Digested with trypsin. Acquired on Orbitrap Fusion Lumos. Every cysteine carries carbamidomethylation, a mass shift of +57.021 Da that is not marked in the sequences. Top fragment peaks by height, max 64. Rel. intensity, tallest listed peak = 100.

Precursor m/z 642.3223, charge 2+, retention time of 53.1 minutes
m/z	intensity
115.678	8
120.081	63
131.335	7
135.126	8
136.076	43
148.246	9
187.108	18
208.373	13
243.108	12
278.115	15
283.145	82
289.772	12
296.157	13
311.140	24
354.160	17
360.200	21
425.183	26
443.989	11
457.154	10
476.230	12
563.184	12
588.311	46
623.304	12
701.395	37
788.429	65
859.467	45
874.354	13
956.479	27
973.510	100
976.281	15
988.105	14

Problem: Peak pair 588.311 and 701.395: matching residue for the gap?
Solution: Taking the difference yields 113.084, in agreement with leucine or isoleucine (L/I), residue mass 113.084.

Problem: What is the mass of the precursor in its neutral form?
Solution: Neutral mass: 1282.630 Da; formula: (m/z − 1.00728) × 2.

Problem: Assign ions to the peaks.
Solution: 120.081 [immonium F] | 136.076 [immonium Y] | 278.115 [int. YN] | 283.145 [a2] | 311.140 [b2] | 360.200 [y3] | 425.183 [b3] | 588.311 [y5] | 701.395 [y6] | 788.429 [y7] | 859.467 [y8] | 956.479 [y9-NH3] | 973.510 [y9]

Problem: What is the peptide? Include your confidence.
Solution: FYNASILDANR
Estimated confidence: 0.99

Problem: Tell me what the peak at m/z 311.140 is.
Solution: The ion at m/z 311.140 is b2, corresponding to the first 2 residues (FY), charge 1+.

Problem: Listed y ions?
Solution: y3, y5, y6, y7, y8 and y9.

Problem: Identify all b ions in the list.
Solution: b2 and b3.